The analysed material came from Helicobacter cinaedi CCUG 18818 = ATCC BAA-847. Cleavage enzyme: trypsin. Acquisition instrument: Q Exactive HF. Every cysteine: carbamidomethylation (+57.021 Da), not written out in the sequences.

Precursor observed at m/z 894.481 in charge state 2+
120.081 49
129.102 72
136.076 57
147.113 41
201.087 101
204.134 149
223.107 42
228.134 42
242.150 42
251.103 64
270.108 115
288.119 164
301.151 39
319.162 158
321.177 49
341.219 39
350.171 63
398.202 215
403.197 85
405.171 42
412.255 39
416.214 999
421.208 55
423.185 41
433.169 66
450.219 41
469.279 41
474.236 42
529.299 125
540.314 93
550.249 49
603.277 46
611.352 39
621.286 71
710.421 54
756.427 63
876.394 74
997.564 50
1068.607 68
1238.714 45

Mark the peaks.
147.11 = y1 +K | 204.13 = y2 +G | 319.16 = y3 +N[+0.9840] | 416.21 = y4 +P | 529.30 = y5 +I | 756.43 = y8 +GAV | 997.56 = y10 +LQ | 1068.61 = y11 +A | 1238.71 = y13 +AV | 201.09 = b2 +AE | 288.12 = b3 +S | 550.25 = b5 +YV | 621.29 = b6 +A | 129.10 = y1-H2O | 301.15 = y3-H2O | 398.20 = y4-H2O | 270.11 = b3-H2O | 433.17 = b4-H2O | 603.28 = b6-H2O | 223.11 = internal-SY-CO | 228.13 = internal-GAV | 242.15 = internal-LQ | 251.10 = internal-SY | 341.22 = internal-VAVA | 350.17 = internal-SYV | 412.26 = internal-VALQ | 421.21 = internal-SYVA | 136.08 = immonium Y

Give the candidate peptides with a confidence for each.
AESYVAVALQGAVIPN[+0.9840]GK
Reliability: almost certain

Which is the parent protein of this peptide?
Phenylalanine--tRNA ligase beta subunit (pheT, A0AAI8MMG0), residues 85 to 102.

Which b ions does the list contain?
b2, b3, b5 and b6.

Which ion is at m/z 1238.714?
mz=1238.714; ion=y13; description=the last 13 residues (AVALQGAVIPNGK), charge 1+

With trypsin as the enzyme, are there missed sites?
It has none.